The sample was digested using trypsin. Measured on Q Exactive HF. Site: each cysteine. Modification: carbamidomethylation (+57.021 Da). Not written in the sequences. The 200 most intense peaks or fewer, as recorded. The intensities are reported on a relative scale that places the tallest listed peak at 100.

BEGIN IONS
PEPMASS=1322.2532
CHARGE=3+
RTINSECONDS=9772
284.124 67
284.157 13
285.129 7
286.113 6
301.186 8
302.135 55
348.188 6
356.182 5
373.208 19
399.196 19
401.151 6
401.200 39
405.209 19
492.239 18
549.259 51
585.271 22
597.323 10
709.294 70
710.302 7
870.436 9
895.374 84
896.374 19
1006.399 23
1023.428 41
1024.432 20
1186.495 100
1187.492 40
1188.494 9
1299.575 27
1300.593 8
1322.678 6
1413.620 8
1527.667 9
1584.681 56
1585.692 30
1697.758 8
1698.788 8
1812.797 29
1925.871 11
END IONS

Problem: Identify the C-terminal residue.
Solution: Lysine, i.e. K.

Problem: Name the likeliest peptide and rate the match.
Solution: ATEVPVSWDSFNNGDCFILDLGNNIYQWCGSGSNK
Match confidence: 99%

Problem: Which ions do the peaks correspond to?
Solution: 284.12 (b3-H2O), 285.13 (b3-H2O+i), 286.11 (NNG internal), 302.14 (b3), 348.19 (y3), 373.21 (a4), 399.20 (LGNN internal), 401.20 (b4), 405.21 (y4), 492.24 (y5), 549.26 (y6), 597.32 (b6), 709.29 (y7), 710.30 (y7+i), 870.44 (b8), 895.37 (y8), 896.37 (y8+i), 1006.40 (y9-NH3), 1023.43 (y9), 1024.43 (y9+i), 1186.50 (y10), 1187.49 (y10+i), 1188.49 (y10+2i), 1299.58 (y11), 1413.62 (y12), 1527.67 (y13), 1584.68 (y14), 1585.69 (y14+i), 1697.76 (y15), 1812.80 (y16), 1925.87 (y17)

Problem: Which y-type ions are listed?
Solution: y3, y4, y5, y6, y7, y8, y9, y10, y11, y12, y13, y14, y15, y16 and y17.

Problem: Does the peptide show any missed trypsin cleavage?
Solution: No missed cleavages.